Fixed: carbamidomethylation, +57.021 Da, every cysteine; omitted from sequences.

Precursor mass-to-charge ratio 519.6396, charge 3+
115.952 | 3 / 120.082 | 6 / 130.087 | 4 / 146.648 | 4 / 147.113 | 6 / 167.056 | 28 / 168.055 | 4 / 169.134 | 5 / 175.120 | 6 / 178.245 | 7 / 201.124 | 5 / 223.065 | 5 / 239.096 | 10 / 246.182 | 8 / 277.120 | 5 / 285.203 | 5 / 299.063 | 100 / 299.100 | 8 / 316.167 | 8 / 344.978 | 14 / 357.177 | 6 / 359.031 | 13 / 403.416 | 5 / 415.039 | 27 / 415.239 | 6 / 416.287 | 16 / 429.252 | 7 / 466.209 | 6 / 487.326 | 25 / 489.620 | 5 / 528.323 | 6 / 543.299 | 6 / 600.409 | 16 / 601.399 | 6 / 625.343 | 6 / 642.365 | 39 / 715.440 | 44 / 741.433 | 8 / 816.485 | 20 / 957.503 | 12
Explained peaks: [(147.11, "y1 +K"), (246.18, "y2 +V"), (416.29, "y4 +GL"), (487.33, "y5 +A"), (600.41, "y6 +I"), (715.44, "y7 +D"), (816.49, "y8 +T"), (415.24, "b4"), (528.32, "b5 +L"), (642.37, "b6 +N"), (741.43, "b7 +V"), (957.50, "b9 +TD"), (130.09, "y1-NH3"), (625.34, "b6-NH3"), (169.13, "a2"), (201.12, "internal-VT"), (316.17, "internal-PAF"), (357.18, "internal-DIAG"), (429.25, "internal-PAFL"), (543.30, "internal-PAFLN"), (120.08, "imm(F)")]
Possible peptides:
#1 VPAFLNVTDIAGLVK (confidence 99%)
Modified residues: none | Theoretical neutral mass: 1555.8974 Da | Intensity explained: 50% | Bonds covered: 10 of 14 | Source protein: Obg-like ATPase 1 (ola-1, P91917) | Species: Caenorhabditis elegans | Observed mass: 1555.897 Da | Order not shown by the fragments: V1-F4, G12-L13

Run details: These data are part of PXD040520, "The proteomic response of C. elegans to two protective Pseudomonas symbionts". Sample species: Caenorhabditis elegans. Sample details: material: whole body; genotype: wild type; treatment: Pseudomonas lurida MYb11; time: 12 h post L4 (young adult); medium: peptone-free medium plates. The sample was digested using trypsin. MS2 spectra: HCD, acquired on Orbitrap Fusion Lumos.